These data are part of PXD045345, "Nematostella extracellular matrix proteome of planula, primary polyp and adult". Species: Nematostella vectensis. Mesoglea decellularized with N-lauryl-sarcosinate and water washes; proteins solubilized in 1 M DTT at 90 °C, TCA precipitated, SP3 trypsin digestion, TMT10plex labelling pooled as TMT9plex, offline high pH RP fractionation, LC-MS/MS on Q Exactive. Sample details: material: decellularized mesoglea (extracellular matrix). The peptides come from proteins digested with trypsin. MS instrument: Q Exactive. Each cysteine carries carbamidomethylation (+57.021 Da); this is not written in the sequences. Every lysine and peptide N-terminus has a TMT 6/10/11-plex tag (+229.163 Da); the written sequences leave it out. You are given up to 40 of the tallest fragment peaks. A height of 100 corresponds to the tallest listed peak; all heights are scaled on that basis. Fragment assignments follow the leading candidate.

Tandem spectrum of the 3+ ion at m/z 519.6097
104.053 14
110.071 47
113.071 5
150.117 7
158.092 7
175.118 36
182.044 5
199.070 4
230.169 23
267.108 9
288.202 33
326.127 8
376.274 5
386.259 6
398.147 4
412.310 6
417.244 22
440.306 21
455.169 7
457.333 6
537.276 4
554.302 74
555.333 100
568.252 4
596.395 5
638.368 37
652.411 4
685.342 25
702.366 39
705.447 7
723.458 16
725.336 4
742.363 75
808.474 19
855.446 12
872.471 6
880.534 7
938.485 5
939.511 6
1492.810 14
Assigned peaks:
y1 +R	175.12
y2 +L	288.20
y3 +E	417.24
y4 +H	554.30
y5 +M	685.34
y6 +G	742.36
y7 +I	855.45
b2 +PL	440.31
b3 +D	555.33
b4 +M[+15.9949]	702.37
b6 +IG	872.47
y1-NH3	158.09
y4-NH3	537.28
y6-NH3	725.34
y8-CH4SO	938.49
b4-CH4SO	638.37
b6-CH4SO	808.47
b7-CH4SO	939.51
a2	412.31
int. HE	267.11
int. GMH	326.13
int. MHE	398.15
int. GMHE	455.17
imm(M)	104.05
imm(H)	110.07
intact tag	230.17
Suggested sequence: PLDM[+15.9949]IGMHELR
Confidence: secure, 99%
Molecular formula: C64[13C]4H114N17[15N]O19S2; Share of listed intensity explained: 87%; Bonds covered: 9 of 10; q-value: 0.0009; Protein's organism: Nematostella vectensis; Stretches of unproven order: P1-L2